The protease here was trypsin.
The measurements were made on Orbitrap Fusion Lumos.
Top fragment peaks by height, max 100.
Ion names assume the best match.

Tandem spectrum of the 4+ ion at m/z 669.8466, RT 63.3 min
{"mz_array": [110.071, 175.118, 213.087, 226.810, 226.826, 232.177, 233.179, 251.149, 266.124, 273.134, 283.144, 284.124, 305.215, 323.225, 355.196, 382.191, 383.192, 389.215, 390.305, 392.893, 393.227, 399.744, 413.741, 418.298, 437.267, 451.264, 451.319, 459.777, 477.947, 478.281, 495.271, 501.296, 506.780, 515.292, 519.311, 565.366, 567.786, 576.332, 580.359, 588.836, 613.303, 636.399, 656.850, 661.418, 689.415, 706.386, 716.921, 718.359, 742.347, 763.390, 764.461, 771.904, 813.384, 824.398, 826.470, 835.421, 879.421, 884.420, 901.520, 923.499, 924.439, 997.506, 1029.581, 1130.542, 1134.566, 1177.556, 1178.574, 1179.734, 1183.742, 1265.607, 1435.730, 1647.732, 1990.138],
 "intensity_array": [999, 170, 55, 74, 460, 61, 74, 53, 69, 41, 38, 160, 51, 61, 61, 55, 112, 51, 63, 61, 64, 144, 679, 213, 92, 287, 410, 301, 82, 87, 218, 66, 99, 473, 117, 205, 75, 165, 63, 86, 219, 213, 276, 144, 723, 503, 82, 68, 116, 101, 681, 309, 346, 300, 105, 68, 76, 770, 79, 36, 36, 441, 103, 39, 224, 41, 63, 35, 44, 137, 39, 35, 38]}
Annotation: 110.071 imm H; 884.420 y8; 764.461 b4; 706.386 b10^2; 515.292 b6^2; 997.506 y9; 813.384 y7; 771.904 b11^2; 824.398 y15^2; 451.264 b5^2; 656.850 b9^2; 1134.566 y10; 613.303 y5; 636.399 b3; 418.298 b1; 565.366 b2; 175.118 y1; 284.124 PDA internal; 1265.607 y11; 742.347 y6; 383.192 PDAV internal; 1029.581 b6; 763.390 b18^3; 506.780 b6-NH3^2; 901.520 b5; 879.421 y16-H2O^2; 567.786 y10^2; 266.124 QH internal; 718.359 y13^2; 393.227 HLAA internal; 390.305 a1; 382.191 MHL internal; 213.087 PD internal; 251.149 HL internal; 389.215 y3; 305.215 whole tag; 923.499 b14-H2O^2
Interpretation: (+304.21)-IFAQHQPDAVMHLAAESHVDR
Match probability: 99%
Modified residues: a TMTpro tag on the N-terminus | Theoretical neutral mass: 2675.3563 Da | Matched intensity: 63% | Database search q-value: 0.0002 | Residues whose order the peaks leave open: P7-D8, S17-H18, V19-D20